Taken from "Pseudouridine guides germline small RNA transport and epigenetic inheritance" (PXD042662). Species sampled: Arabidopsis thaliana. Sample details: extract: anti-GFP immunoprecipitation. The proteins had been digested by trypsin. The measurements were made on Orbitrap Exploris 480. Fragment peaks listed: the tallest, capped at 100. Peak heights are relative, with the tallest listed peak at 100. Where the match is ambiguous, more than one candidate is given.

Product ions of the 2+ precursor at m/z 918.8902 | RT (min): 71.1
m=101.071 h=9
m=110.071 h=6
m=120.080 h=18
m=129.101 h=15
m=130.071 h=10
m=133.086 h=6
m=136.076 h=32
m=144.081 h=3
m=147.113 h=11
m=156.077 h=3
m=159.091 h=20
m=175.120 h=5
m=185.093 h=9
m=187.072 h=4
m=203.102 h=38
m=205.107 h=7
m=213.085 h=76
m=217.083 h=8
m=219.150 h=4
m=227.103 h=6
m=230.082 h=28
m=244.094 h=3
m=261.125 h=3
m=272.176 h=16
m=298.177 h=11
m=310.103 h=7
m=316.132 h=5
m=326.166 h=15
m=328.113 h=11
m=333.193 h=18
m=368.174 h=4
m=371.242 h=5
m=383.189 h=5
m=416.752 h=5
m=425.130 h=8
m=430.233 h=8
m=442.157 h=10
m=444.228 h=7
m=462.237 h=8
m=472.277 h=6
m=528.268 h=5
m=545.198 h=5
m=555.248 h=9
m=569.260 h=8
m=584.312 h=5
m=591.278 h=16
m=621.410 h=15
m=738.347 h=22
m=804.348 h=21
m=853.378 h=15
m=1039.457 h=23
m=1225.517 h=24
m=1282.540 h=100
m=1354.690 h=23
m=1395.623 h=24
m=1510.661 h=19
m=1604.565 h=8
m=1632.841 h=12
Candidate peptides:
  NDPDIGGEWDFEEWK (99%)
Elemental formula: C83H109N19O29; Calculated mass: 1835.7639 Da; Precursor mass error: +1.1 ppm; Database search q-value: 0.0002; Observed mass: 1835.766 Da
Peak labels: 1282.54 y10, 213.09 int DP, 1395.62 y11, 1225.52 y9, 1039.46 y7, 738.35 y5, 804.35 y13(2+), 159.09 imm W, 1510.66 y12, 120.08 imm F, 333.19 y2, 591.28 y4, 129.10 y1-H2O, 853.38 y6, 328.11 int DPD, 147.11 y1, 442.16 b4, 185.09 int DP-CO, 462.24 y3, 425.13 b4-NH3, 569.26 int PDIGGE, 444.23 y3-H2O, 310.10 b3-NH3, 316.13 int EW, 187.07 int GE, 244.09 int GGE